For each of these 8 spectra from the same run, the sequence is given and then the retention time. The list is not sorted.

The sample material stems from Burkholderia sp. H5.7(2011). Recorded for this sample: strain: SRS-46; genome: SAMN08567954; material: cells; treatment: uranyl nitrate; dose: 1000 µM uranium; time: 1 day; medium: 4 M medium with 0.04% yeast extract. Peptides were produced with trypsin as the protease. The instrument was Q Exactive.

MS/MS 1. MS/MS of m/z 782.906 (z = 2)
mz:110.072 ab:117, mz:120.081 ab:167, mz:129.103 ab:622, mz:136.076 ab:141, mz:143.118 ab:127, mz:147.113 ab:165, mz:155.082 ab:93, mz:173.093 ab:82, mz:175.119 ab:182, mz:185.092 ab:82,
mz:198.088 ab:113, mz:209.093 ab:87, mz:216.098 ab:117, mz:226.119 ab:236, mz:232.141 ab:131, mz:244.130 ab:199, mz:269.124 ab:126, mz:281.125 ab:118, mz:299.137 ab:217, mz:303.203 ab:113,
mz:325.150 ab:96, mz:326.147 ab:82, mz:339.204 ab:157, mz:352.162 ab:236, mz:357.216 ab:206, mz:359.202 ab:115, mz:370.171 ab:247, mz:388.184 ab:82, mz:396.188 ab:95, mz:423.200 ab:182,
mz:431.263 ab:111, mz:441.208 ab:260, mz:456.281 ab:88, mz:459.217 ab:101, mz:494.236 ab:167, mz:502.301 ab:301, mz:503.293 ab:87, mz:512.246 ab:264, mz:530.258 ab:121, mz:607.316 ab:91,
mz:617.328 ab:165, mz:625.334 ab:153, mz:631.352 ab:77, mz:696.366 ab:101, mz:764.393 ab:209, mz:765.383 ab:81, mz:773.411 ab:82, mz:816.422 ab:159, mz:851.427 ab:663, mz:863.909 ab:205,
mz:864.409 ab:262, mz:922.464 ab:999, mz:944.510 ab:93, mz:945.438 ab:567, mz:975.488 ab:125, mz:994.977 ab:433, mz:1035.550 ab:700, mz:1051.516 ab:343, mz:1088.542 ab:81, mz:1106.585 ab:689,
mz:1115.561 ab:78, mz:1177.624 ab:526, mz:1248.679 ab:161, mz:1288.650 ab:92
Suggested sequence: GGTTAAALASFDAQGVK (firm, 99%)
Annotated peaks:
* 922.464 = y9
* 1035.550 = y10
* 1106.585 = y11
* 851.427 = y8
* 129.103 = y1-H2O
* 1177.624 = y12
* 502.301 = y5
* 512.246 = b7-H2O
* 441.208 = b6-H2O
* 370.171 = b5-H2O
* 226.119 = TAA-H2O internal
* 299.137 = b4-H2O
* 764.393 = y7
* 244.130 = TAA internal
* 120.081 = immonium F
* 617.328 = y6
* 147.113 = y1
* 625.334 = b8-H2O
* 530.258 = b7
* 216.098 = b3
* 198.088 = b3-H2O
* 303.203 = y3
* 431.263 = y4
* 459.217 = b6
* 696.366 = b9-H2O
* 155.082 = TA-H2O internal
* 173.093 = TA internal
* 388.184 = b5
RT: 37.7 min

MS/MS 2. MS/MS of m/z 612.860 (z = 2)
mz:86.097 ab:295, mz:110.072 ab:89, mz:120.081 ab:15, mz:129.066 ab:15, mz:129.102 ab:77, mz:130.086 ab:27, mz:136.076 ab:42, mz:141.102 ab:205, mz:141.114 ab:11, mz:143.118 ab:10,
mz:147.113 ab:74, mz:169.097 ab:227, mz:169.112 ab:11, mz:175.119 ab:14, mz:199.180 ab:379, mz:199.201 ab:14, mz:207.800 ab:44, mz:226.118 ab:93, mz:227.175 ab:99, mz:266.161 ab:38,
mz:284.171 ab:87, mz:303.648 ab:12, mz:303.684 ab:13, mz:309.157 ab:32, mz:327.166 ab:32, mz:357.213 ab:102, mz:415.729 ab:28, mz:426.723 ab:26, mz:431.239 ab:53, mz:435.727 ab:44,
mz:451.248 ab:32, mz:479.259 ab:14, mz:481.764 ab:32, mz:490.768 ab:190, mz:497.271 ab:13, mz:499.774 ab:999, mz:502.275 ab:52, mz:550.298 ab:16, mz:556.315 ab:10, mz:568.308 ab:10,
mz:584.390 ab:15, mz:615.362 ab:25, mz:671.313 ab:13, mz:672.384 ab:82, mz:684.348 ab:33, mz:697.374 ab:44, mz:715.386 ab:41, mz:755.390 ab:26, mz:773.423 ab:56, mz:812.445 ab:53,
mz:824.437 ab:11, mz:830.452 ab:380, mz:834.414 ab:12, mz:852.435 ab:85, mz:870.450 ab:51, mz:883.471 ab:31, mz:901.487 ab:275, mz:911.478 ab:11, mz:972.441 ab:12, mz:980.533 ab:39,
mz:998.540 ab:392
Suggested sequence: LIPAGTGLAFHK (firm, 99%)
Annotated peaks:
* 499.774 = y10++
* 998.540 = y10
* 830.452 = y8
* 199.180 = a2
* 86.097 = immonium L/I
* 901.487 = y9
* 169.097 = PA internal
* 141.102 = PA-CO internal
* 490.768 = y10-H2O++
* 227.175 = b2
* 226.118 = PAG internal
* 110.072 = immonium H
* 284.171 = y2
* 672.384 = y6
* 129.102 = y1-H2O
* 147.113 = y1
* 773.423 = y7
* 812.445 = y8-H2O
* 431.239 = y3
* 502.275 = y4
* 980.533 = y10-H2O
* 266.161 = y2-H2O
* 451.248 = y9++
* 327.166 = PAGT internal
* 883.471 = y9-H2O
* 415.729 = y8++
* 130.086 = y1-NH3
* 615.362 = y5
* 120.081 = immonium F
* 129.066 = AG internal
* 497.271 = PAGTGL internal
* 556.315 = y11++
RT: 36.4 min

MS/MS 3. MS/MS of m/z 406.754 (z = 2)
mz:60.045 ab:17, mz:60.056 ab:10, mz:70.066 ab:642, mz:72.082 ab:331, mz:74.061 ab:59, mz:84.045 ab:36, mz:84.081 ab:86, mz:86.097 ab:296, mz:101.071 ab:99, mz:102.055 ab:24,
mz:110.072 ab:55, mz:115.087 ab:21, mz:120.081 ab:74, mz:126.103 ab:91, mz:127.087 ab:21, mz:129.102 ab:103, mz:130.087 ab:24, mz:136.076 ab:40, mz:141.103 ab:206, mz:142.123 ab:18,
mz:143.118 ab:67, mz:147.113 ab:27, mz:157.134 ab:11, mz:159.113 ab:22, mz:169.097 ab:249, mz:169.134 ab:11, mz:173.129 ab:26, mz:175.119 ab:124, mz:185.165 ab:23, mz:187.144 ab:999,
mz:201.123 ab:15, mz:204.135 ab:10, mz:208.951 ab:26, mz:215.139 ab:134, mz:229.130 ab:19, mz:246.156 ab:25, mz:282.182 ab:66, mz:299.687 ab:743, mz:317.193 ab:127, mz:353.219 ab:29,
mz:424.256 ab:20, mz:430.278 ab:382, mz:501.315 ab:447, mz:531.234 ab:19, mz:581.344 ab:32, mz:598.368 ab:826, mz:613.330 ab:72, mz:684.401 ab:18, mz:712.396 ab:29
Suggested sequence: TLPALAAR (firm, 99%)
Annotated peaks:
* 187.144 = a2
* 598.368 = y6
* 299.687 = y6++
* 70.066 = immonium P
* 501.315 = y5
* 430.278 = y4
* 86.097 = immonium L/I
* 169.097 = PA internal
* 141.103 = PA-CO internal
* 215.139 = b2
* 317.193 = y3
* 175.119 = y1
* 282.182 = LPA internal
* 74.061 = a1
* 581.344 = y6-NH3
* 353.219 = PALA internal
* 246.156 = y2
* 424.256 = PALAA internal
* 229.130 = y2-NH3
RT: 29.0 min

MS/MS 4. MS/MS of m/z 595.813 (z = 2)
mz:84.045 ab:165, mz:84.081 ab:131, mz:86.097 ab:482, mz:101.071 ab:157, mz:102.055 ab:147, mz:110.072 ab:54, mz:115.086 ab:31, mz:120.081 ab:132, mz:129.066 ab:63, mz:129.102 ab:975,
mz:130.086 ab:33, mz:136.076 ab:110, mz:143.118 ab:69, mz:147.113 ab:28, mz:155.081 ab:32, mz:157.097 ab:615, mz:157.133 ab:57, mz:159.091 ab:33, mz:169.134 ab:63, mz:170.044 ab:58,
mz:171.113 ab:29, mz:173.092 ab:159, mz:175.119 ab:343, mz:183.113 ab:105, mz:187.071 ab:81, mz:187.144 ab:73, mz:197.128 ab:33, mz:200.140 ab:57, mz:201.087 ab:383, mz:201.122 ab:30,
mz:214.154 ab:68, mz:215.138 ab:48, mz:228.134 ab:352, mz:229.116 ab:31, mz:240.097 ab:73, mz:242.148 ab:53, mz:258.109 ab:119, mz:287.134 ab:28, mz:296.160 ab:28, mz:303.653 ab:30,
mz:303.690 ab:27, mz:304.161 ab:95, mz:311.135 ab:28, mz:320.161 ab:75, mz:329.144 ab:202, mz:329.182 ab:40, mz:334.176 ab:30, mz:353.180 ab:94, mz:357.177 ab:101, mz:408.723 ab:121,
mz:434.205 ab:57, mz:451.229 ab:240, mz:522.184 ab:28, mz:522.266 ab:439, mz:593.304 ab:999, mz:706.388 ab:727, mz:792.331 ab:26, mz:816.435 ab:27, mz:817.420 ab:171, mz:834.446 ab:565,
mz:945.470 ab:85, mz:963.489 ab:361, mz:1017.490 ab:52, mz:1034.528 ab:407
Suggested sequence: GVAEQLAAFER (firm, 99%)
Annotated peaks:
* 593.304 = y5
* 129.102 = a2
* 706.388 = y6
* 157.097 = b2
* 834.446 = y7
* 86.097 = immonium L/I
* 522.266 = y4
* 1034.528 = y9
* 201.087 = AE internal
* 963.489 = y8
* 228.134 = b3
* 175.119 = y1
* 451.229 = y3
* 329.144 = AEQ internal
* 817.420 = y7-NH3
* 84.045 = immonium E-H2O
* 173.092 = AE-CO internal
* 101.071 = immonium Q
* 102.055 = immonium E
* 120.081 = immonium F
* 408.723 = y7-H2O++
* 258.109 = EQ internal
* 357.177 = b4
* 304.161 = y2
* 945.470 = y8-H2O
* 240.097 = EQ-H2O internal
* 143.118 = VA-CO internal
* 214.154 = QL-CO internal
* 434.205 = y3-NH3
* 200.140 = a3
* 242.148 = QL internal
* 1017.490 = y9-NH3
* 329.182 = a4
* 171.113 = VA internal
* 287.134 = y2-NH3
* 311.135 = AEQ-H2O internal
* 816.435 = y7-H2O
RT: 40.7 min

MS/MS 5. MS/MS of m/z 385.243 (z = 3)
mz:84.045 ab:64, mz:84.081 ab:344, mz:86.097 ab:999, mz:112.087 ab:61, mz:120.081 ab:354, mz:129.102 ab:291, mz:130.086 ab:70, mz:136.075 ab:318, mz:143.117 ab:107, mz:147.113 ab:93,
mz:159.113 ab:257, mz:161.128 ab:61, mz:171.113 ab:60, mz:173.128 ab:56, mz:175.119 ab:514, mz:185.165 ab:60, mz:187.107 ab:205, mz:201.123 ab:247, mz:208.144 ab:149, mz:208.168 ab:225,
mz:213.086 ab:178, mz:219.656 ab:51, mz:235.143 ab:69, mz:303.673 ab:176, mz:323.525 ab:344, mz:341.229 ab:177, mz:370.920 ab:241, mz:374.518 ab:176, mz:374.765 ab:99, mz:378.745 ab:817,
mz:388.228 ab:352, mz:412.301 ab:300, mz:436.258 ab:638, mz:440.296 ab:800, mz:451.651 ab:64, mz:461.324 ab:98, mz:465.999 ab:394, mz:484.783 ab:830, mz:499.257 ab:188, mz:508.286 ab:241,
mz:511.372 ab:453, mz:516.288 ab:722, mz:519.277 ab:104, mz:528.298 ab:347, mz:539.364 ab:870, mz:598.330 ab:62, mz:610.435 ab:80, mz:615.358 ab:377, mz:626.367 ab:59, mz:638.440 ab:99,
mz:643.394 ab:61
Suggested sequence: RLAVVVQNVR (firm, 99%)
Annotated peaks:
* 86.097 = immonium L/I
* 539.364 = b5
* 440.296 = b4
* 516.288 = y4
* 175.119 = y1
* 511.372 = a5
* 615.358 = y5
* 388.228 = y3
* 412.301 = a4
* 499.257 = y4-NH3
* 341.229 = b3
* 638.440 = b6
* 610.435 = a6
* 84.045 = immonium Q-NH3
* 598.330 = y5-NH3
* 112.087 = immonium R-NH3
RT: 32.9 min

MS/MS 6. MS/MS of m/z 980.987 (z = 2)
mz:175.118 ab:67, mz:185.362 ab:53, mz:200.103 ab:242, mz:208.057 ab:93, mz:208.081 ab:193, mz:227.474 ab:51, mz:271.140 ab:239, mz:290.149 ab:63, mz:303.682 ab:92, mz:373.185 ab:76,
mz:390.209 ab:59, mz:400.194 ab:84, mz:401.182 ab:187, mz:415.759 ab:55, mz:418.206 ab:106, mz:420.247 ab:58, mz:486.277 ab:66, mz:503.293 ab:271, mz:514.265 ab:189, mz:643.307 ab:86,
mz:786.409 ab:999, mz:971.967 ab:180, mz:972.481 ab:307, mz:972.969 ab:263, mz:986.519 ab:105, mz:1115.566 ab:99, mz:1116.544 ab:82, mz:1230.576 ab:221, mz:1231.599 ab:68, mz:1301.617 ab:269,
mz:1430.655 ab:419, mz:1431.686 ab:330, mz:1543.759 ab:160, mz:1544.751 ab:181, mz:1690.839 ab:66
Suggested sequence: QAAFIEADESIPADEKAR (good, 95%)
Annotated peaks:
* 786.409 = y7
* 1430.655 = y13
* 972.481 = prec-NH3++
* 503.293 = y4
* 1301.617 = y12
* 200.103 = b2
* 271.140 = b3
* 1230.576 = y11
* 514.265 = b5-NH3
* 401.182 = b4-NH3
* 1544.751 = y14 iso1
* 971.967 = prec-H2O++
* 1543.759 = y14
* 418.206 = b4
* 986.519 = y9
* 1115.566 = y10
* 643.307 = b6-NH3
* 400.194 = b4-H2O
* 175.118 = y1
* 1690.839 = y15
* 290.149 = AAF internal
* 390.209 = a4
RT: 34.7 min

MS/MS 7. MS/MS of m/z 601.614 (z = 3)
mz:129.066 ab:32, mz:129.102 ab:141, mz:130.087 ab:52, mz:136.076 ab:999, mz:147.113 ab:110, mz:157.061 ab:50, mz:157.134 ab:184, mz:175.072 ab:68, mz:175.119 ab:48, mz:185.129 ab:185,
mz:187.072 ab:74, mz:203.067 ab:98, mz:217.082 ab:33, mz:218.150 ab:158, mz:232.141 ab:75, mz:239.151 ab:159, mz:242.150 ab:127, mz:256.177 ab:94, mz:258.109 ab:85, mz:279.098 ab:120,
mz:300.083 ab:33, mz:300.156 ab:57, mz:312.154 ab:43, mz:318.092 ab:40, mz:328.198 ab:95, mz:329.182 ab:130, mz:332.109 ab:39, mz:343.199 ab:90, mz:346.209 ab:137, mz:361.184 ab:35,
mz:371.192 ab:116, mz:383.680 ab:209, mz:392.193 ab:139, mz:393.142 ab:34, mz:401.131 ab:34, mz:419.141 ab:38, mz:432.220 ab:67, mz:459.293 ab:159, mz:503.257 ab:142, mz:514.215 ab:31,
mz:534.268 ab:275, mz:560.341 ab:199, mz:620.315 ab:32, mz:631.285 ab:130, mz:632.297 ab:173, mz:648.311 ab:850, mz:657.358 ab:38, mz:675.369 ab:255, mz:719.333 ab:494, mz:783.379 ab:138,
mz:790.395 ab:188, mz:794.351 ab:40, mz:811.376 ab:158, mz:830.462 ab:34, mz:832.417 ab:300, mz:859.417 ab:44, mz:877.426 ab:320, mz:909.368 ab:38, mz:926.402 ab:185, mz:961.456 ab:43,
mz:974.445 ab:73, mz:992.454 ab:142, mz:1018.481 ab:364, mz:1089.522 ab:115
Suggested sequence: VRYDNYDSDDTLQAK (firm, 99%)
Annotated peaks:
* 136.076 = immonium Y
* 648.311 = b5
* 877.426 = y8
* 534.268 = b4
* 675.369 = y6
* 560.341 = y5
* 790.395 = y7
* 926.402 = b7
* 239.151 = b2-NH3
* 459.293 = y4
* 218.150 = y2
* 811.376 = b6
* 992.454 = y9
* 129.102 = y1-H2O
* 783.379 = a6
* 346.209 = y3
* 329.182 = y3-NH3
* 631.285 = b5-NH3
* 279.098 = YD internal
* 147.113 = y1
* 203.067 = DS internal
* 328.198 = y3-H2O
* 256.177 = b2
* 343.199 = TLQ internal
* 974.445 = y9-H2O
* 175.072 = DS-CO internal
* 130.087 = y1-NH3
* 859.417 = y8-H2O
* 318.092 = DSD internal
* 794.351 = b6-NH3
* 332.109 = DDT internal
* 657.358 = y6-H2O
* 419.141 = SDDT internal
* 909.368 = b7-NH3
* 393.142 = YDN internal
* 300.083 = DSD-H2O internal
* 217.082 = DT internal
* 620.315 = a5
Further peaks fit a co-eluting peptide: LAGELSEAAEGR [z=2] - y1 175.119, b2 185.129, y2 232.141, b3 242.150, y3 361.184, b4 371.192, y4 432.220, y5 503.257, y6 632.297, y7 719.333, y8 832.417, y9 961.456, y10 1018.481, y11 1089.522
RT: 29.4 min

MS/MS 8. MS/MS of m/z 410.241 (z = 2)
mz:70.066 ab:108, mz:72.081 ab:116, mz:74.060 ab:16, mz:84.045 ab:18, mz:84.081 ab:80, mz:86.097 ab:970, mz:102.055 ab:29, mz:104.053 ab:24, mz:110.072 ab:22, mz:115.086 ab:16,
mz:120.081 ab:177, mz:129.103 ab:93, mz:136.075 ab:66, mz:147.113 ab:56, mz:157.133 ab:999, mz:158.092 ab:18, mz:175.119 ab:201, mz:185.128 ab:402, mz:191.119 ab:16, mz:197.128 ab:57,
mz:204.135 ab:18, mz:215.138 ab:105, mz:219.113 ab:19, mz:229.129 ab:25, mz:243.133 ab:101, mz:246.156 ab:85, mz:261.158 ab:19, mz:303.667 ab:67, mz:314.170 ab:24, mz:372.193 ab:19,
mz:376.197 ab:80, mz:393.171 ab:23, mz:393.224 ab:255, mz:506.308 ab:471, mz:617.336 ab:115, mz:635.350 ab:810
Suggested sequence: LAELFAR (firm, 99%)
Annotated peaks:
* 157.133 = a2
* 86.097 = immonium L/I
* 635.350 = y5
* 506.308 = y4
* 185.128 = b2
* 393.224 = y3
* 175.119 = y1
* 120.081 = immonium F
* 617.336 = y5-H2O
* 215.138 = EL-CO internal
* 243.133 = EL internal
* 246.156 = y2
* 376.197 = y3-NH3
* 102.055 = immonium E
* 229.129 = y2-NH3
* 314.170 = b3
* 219.113 = FA internal
* 261.158 = LF internal
* 158.092 = y1-NH3
* 84.045 = immonium E-H2O
* 191.119 = FA-CO internal
RT: 37.3 min